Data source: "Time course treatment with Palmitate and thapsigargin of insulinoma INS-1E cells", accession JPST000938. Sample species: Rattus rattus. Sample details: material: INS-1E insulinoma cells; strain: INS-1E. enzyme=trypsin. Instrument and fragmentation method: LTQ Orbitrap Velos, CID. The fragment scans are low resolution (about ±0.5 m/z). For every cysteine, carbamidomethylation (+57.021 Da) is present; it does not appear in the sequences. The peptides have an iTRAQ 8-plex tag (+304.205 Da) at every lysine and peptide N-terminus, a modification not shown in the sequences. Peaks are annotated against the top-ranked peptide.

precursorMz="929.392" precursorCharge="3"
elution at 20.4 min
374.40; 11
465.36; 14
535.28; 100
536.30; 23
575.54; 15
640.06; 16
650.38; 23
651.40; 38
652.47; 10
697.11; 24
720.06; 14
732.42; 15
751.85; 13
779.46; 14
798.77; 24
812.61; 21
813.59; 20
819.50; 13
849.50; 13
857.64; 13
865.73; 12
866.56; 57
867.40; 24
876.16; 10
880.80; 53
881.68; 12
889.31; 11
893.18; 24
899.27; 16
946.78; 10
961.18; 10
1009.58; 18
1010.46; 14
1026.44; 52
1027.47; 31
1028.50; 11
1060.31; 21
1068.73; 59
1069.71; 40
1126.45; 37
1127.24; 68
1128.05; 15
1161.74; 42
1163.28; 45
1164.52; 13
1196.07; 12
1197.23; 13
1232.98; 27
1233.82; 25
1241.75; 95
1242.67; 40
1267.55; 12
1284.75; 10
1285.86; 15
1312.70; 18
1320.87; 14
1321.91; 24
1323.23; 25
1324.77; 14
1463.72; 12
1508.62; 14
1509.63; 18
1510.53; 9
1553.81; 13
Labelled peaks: [(465.36, "b1+"), (535.28, "y4+"), (536.30, "y4+ iso1"), (575.54, "b7++"), (640.06, "b8++"), (650.38, "y5+"), (651.40, "b3+"), (652.47, "b3+ iso1"), (697.11, "b9++"), (732.42, "b10++ or b4-H2O+"), (779.46, "y6+"), (812.61, "b11++"), (819.50, "y13++"), (866.56, "y7+"), (867.40, "y7+ iso1"), (880.80, "b12++"), (961.18, "b13++"), (1026.44, "y8+"), (1027.47, "y8+ iso1"), (1068.73, "y17++"), (1126.45, "b16++"), (1161.74, "y19++"), (1163.28, "y9+"), (1463.72, "b10+"), (1508.62, "y12+")]
Sequences that fit: {"CGEVRNEENACHCSEDCLSR": "very high, 99%"}
Mods: only the fixed ones | Chemical formula: C99[13C]7H172N37[15N]O42S4 | Theoretical neutral mass: 2785.1579 Da | Matched intensity: 49% | Protein: Autotaxin (Enpp2, Q64610) | Position in protein: 107-126 | Precursor neutral mass: 2785.154 Da | Residues the ladder does not order: G2-E3, V4-E7, C17-R20